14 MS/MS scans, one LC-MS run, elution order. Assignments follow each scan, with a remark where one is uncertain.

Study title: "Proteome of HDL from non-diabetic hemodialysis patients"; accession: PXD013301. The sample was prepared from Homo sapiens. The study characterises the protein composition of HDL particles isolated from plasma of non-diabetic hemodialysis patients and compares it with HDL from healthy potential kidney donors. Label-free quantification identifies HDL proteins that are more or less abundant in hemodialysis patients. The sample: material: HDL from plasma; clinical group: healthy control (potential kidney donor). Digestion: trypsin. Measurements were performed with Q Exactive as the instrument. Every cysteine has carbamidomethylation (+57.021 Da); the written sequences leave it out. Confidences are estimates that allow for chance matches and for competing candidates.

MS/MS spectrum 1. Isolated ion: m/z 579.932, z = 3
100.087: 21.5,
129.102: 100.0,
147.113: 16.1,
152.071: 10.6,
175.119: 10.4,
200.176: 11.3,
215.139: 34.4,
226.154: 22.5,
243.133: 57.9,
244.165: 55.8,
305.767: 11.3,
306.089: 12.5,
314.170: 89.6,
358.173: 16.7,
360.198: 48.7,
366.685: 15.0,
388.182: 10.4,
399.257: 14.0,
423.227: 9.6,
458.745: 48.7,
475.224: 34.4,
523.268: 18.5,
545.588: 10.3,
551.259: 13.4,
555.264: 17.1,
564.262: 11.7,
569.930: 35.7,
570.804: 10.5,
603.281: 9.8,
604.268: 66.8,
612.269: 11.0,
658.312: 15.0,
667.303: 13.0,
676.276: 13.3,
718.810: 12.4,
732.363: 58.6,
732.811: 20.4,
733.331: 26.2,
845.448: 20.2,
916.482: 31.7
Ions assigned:
129.10 → y1-H2O
147.11 → y1
226.15 → y2-H2O
244.17 → y2
388.18 → b4
667.30 → y11-NH3(2+)
733.33 → y12(2+)
Interpretation: SGKDPDRFRPDGLPK and an iron(III) ion in place of three protons (+52.911 Da), position not fixed by the fragments 40%

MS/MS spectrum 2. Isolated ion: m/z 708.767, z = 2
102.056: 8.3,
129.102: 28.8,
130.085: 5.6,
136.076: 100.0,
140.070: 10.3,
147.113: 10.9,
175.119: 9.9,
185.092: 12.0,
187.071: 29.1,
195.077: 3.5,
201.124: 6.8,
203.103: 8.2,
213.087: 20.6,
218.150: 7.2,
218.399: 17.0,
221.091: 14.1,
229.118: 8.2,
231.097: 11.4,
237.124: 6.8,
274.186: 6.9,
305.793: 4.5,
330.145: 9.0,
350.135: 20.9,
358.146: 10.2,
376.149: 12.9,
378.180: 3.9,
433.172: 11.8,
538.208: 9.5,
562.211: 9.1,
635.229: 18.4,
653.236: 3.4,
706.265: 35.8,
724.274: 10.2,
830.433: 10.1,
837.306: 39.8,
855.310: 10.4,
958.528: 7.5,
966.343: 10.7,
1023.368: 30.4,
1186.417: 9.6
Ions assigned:
102.06 → a1
129.10 → y1-H2O
130.09 → y1-NH3
136.08 → imm. Y
147.11 → y1
187.07 → internal GE
201.12 → y2-NH3
203.10 → a2
213.09 → b2-H2O
218.15 → y2
221.09 → internal YG
231.10 → b2
350.14 → internal YGE
376.15 → b3-H2O
378.18 → y3
433.17 → b4-H2O
538.21 → y4
562.21 → b5-H2O
635.23 → y5
706.27 → y6
837.31 → y7
966.34 → y8
1023.37 → y9
Interpretation: ETYGEMAD(-h2o)CCAK 85%
Chemical formula: C56H85N15O22S3 | Calculated monoisotopic mass: 1415.5156 Da | Protein's organism: Homo sapiens

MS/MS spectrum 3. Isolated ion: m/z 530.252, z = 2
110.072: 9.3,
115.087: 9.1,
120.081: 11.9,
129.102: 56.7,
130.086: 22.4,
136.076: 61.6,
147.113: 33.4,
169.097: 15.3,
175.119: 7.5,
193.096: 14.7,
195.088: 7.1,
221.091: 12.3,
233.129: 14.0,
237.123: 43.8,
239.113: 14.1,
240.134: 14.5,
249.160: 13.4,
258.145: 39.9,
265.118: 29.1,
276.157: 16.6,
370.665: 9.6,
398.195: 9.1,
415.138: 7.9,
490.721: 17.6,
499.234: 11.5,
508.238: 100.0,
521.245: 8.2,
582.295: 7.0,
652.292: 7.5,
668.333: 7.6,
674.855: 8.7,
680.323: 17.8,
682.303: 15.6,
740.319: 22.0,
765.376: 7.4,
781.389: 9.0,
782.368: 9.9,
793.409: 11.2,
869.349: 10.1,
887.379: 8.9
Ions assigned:
129.10 → y1-H2O
130.09 → y1-NH3
136.08 → imm. Y
147.11 → y1
237.12 → a2
258.15 → y2-H2O
265.12 → b2
276.16 → y2
398.20 → y7(2+)
415.14 → y3
521.25 → p-H2O(2+)
682.30 → y6
Interpretation: TYLPAVDEK, carrying an aluminium ion in place of three protons (+23.958 Da) at an undetermined site 90%
Protein's organism: Homo sapiens

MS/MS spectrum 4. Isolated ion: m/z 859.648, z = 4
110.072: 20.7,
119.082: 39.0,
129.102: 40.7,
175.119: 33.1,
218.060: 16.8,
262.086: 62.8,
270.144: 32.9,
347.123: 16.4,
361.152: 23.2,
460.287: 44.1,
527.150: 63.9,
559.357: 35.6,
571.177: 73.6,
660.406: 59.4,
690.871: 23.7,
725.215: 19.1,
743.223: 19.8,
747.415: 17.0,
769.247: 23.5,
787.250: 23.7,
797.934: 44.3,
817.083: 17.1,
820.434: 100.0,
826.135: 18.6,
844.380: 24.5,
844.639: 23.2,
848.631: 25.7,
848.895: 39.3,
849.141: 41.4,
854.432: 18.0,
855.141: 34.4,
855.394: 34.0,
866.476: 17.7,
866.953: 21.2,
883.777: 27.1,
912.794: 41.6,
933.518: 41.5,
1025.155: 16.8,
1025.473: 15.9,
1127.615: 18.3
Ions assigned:
110.07 → imm. H
175.12 → y1
262.09 → b2
361.15 → b3
460.29 → y4
559.36 → y5
571.18 → b5
660.41 → y6
690.87 → y12(2+)
747.42 → y13(2+)
769.25 → b7-H2O
787.25 → b7
797.93 → y14(2+)
817.08 → y21(3+)
820.43 → y7
855.14 → p-H2O(4+)
855.39 → p-NH3(4+)
883.78 → y23(3+)
912.79 → y24(3+)
933.52 → y8
Interpretation: TCVADESAENCDKSLHTLFGDKLCTVATLR with an aluminium ion in place of three protons (+23.958 Da) (unlocalised) 90%
Protein's organism: Homo sapiens

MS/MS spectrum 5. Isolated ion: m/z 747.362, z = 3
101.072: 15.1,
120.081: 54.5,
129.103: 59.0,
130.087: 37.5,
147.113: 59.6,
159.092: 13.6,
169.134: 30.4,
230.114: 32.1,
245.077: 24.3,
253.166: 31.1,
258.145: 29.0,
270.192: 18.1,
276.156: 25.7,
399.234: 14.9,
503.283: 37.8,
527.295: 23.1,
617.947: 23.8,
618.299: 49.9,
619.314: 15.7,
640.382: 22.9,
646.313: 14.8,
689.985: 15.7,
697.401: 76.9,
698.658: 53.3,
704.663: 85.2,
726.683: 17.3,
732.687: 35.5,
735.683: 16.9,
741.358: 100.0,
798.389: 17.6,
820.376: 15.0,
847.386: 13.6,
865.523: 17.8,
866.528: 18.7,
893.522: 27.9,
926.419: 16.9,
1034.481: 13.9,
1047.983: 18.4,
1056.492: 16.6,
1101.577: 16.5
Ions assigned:
101.07 → imm. Q
120.08 → imm. F
129.10 → y1-H2O
130.09 → y1-NH3
147.11 → y1
159.09 → imm. W
230.11 → internal TQ
253.17 → b2-NH3
258.15 → y2-H2O
270.19 → b2
276.16 → y2
399.23 → b3
503.28 → y4
527.30 → b4
640.38 → b5
697.40 → b6
741.36 → p-H2O(3+)
865.52 → a8
866.53 → a8 13C
893.52 → b8
926.42 → b15(2+)
Interpretation: LREQLGPVTQEFWDNLEK, carrying a calcium ion in place of two protons (+37.947 Da) at an undetermined site 90%
Protein's organism: Homo sapiens

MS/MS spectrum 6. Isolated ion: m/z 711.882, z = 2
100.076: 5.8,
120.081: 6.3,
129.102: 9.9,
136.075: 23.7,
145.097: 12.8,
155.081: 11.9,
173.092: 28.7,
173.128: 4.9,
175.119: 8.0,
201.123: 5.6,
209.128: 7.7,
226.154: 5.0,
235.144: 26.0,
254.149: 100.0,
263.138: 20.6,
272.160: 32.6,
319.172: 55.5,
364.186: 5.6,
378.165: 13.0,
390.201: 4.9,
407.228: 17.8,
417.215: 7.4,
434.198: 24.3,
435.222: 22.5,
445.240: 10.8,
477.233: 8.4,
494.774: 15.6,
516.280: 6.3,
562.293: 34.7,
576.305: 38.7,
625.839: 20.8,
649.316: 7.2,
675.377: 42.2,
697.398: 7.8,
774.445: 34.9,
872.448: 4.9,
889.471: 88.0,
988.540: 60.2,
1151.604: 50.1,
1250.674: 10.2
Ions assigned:
136.08 → imm. Y
145.10 → a2
155.08 → b2-H2O
173.09 → b2
173.13 → internal TV-CO
175.12 → y1
201.12 → internal TV
235.14 → internal VY-CO
254.15 → b3-H2O
263.14 → internal VY
272.16 → b3
319.17 → y3
364.19 → internal TVY
378.17 → internal YVD
407.23 → a4
417.22 → b4-H2O
434.20 → y4
435.22 → b4
445.24 → y8(2+)
477.23 → internal VYVD
494.77 → y9(2+)
516.28 → b5-H2O
562.29 → y5
576.31 → y10(2+)
625.84 → y11(2+)
649.32 → b6
675.38 → y6
774.45 → y7
872.45 → y8-NH3
889.47 → y8
988.54 → y9
1151.60 → y10
1250.67 → y11
Interpretation: ATVYVDVLKDSGR 99%
Chemical formula: C62H103N17O21 | Calculated monoisotopic mass: 1421.7514 Da | Protein's organism: Homo sapiens

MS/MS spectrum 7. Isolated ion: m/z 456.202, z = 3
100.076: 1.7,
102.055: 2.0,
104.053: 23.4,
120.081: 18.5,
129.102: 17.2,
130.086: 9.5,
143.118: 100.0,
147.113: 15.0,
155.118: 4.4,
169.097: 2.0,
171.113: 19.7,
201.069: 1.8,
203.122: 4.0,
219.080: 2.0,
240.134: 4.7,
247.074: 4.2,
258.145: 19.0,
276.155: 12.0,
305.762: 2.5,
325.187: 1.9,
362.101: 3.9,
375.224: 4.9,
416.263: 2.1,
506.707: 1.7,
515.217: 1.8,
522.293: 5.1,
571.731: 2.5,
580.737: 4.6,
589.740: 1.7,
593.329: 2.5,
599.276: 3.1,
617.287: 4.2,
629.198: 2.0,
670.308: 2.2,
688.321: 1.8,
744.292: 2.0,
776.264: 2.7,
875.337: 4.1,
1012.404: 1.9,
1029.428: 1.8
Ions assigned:
102.06 → imm. E
104.05 → imm. M
120.08 → imm. F
129.10 → y1-H2O
130.09 → y1-NH3
143.12 → a2
147.11 → y1
171.11 → b2
258.15 → y2-H2O
276.16 → y2
375.22 → y3
522.29 → y4
589.74 → y10-H2O(2+)
593.33 → y5
Interpretation: AVMDDFAAFVEK + an aluminium ion in place of three protons (+23.958 Da) (site open) 90%
Protein's organism: Homo sapiens

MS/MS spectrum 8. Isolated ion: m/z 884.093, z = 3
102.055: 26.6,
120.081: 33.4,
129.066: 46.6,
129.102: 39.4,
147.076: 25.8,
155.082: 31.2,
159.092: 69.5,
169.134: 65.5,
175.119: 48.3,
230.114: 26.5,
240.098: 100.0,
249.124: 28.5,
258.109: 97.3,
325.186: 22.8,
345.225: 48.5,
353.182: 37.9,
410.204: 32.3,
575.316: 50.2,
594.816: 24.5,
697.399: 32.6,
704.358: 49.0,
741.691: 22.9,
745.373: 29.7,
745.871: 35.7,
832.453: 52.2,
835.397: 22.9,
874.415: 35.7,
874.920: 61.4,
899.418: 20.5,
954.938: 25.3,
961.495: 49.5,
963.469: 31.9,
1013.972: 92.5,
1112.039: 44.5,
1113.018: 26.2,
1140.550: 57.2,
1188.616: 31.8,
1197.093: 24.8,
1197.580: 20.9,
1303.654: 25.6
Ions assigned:
102.06 → a1
120.08 → imm. F
155.08 → internal GP
159.09 → imm. W
175.12 → y1
230.11 → a2
240.10 → b2-H2O
258.11 → b2
345.23 → y3
353.18 → b3-H2O
410.20 → b4-H2O
575.32 → y5
594.82 → y10(2+)
704.36 → y6
832.45 → y7
899.42 → y14(2+)
954.94 → y15-NH3(2+)
961.50 → y8
1013.97 → y16(2+)
1112.04 → y18(2+)
1140.55 → y19(2+)
1188.62 → y10
1197.09 → y20(2+)
1303.65 → y11
Interpretation: EQLGPVTQEFW(diox)DNLEKETEGLR 65%

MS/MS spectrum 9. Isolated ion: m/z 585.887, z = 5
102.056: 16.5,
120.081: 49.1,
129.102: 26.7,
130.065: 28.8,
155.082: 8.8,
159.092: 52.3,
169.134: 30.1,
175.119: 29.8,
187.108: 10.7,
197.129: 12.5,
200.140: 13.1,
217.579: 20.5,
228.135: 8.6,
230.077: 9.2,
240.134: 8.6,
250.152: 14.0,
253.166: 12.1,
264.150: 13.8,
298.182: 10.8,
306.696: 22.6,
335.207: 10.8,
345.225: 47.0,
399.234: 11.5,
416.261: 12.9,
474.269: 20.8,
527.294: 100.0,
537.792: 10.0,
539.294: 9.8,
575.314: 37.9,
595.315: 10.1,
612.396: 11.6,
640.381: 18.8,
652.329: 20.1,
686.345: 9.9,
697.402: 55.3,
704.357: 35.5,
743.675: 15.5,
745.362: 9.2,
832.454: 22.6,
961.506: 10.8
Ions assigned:
102.06 → imm. E
120.08 → imm. F
155.08 → internal GP
159.09 → imm. W
169.13 → internal PV-CO
175.12 → y1
197.13 → internal PV
200.14 → internal NL-CO
228.14 → internal NL
230.08 → internal DN
253.17 → b2-NH3
264.15 → b4(2+)
345.23 → y3
399.23 → b3
474.27 → y4
527.29 → b4
537.79 → y9(2+)
575.31 → y5
640.38 → b5
652.33 → y11(2+)
686.35 → y6-H2O
697.40 → b6
704.36 → y6
743.68 → y18(3+)
745.36 → y12(2+)
832.45 → y7
961.51 → y8
Interpretation: LREQLGPVTQEFWDNLEKETEGLR and a calcium ion in place of two protons (+37.947 Da), position not fixed by the fragments 90%
Protein's organism: Homo sapiens

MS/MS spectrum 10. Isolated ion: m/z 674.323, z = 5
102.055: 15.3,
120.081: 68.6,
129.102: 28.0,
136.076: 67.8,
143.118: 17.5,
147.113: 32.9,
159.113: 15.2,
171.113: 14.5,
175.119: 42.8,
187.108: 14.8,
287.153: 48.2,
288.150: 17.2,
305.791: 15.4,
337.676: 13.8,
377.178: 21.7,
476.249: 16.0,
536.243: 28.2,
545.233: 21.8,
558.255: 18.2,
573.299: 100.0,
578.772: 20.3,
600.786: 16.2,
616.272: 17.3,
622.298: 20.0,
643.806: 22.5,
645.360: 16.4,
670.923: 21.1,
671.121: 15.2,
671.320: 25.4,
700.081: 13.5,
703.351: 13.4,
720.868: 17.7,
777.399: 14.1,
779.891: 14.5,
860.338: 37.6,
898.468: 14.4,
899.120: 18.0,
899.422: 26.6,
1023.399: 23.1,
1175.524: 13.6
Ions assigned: no ion series assigned
Interpretation: not identified

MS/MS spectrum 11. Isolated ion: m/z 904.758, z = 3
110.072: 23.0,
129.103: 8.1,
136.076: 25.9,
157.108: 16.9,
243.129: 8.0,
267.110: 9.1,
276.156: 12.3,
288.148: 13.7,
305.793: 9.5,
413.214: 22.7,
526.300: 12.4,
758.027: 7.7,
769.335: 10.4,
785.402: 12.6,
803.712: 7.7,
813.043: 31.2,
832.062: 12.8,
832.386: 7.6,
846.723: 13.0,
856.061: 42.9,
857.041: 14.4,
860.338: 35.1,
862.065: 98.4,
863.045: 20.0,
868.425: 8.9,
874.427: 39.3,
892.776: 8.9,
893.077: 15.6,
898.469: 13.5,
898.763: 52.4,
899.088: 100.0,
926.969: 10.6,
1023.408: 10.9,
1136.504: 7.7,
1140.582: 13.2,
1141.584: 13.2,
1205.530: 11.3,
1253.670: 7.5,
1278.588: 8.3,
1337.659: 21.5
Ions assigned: no ion series assigned
Interpretation: no confident match

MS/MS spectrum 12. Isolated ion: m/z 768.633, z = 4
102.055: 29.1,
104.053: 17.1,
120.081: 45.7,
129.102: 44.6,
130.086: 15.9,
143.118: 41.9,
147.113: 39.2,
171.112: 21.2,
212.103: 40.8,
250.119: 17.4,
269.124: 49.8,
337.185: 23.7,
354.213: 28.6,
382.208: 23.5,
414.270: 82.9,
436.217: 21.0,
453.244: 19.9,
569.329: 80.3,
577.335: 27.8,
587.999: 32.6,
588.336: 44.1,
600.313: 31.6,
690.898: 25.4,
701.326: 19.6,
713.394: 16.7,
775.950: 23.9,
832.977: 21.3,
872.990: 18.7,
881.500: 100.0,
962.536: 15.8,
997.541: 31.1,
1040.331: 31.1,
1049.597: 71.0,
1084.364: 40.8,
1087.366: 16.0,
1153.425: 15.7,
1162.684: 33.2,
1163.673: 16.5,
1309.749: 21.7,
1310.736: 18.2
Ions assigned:
102.06 → imm. E
120.08 → imm. F
129.10 → y1-H2O
130.09 → y1-NH3
143.12 → a2
147.11 → y1
171.11 → b2
212.10 → internal PN
269.12 → internal PNG
382.21 → internal LPNG
414.27 → y4
453.24 → internal PNGLA
577.34 → y5
588.00 → y17(3+)
588.34 → y17(3+) 13C
600.31 → internal PNGLAF
690.90 → y13(2+)
775.95 → y15(2+)
832.98 → y16(2+)
872.99 → y17-NH3(2+)
881.50 → y17(2+)
1049.60 → y10
1084.36 → b10
1162.68 → y11
1309.75 → y12
Interpretation: GIETGSEDLEILPNGLAFISSGLKYPGIK and an iron(III) ion in place of three protons (+52.911 Da), position not fixed by the fragments 40%

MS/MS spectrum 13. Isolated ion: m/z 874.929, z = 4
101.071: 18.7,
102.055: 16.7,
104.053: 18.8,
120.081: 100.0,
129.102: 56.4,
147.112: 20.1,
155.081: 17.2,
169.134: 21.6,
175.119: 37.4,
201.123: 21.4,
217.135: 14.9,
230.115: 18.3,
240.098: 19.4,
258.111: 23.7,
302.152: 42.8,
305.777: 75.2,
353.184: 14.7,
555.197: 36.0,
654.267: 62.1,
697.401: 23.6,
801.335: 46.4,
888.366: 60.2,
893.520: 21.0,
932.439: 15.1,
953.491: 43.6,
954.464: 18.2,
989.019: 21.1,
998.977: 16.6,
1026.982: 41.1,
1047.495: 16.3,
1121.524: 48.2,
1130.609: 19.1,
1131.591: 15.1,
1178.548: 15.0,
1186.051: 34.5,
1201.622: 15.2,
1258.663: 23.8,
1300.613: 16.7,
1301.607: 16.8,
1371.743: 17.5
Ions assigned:
101.07 → imm. Q
102.06 → imm. E
104.05 → imm. M
120.08 → imm. F
175.12 → y1
230.12 → internal GAT
302.15 → internal GLM
555.20 → b5
654.27 → b6
801.34 → b7
888.37 → b8
1130.61 → y10
1258.66 → y12
1371.74 → y13
Interpretation: HDGNMVFSPFGMSLAMTGLMLGATGPTETQIKR via the M+1 peak 90%
Chemical formula: C151H243N41O46S4 | Calculated monoisotopic mass: 3494.6819 Da | Protein's organism: Homo sapiens

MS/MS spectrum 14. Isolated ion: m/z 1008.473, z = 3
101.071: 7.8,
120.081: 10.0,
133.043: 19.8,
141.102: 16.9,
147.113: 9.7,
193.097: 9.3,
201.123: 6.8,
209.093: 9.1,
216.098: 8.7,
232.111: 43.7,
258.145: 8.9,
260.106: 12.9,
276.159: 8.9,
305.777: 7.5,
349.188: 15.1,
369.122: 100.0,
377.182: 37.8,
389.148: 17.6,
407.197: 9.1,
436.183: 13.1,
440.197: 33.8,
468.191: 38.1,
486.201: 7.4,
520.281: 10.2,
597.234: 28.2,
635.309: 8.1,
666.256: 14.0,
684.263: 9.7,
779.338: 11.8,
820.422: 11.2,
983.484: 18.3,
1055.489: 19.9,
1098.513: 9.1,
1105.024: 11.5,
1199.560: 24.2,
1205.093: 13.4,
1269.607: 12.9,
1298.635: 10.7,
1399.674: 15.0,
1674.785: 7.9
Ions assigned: no ion series assigned
Interpretation: no confident match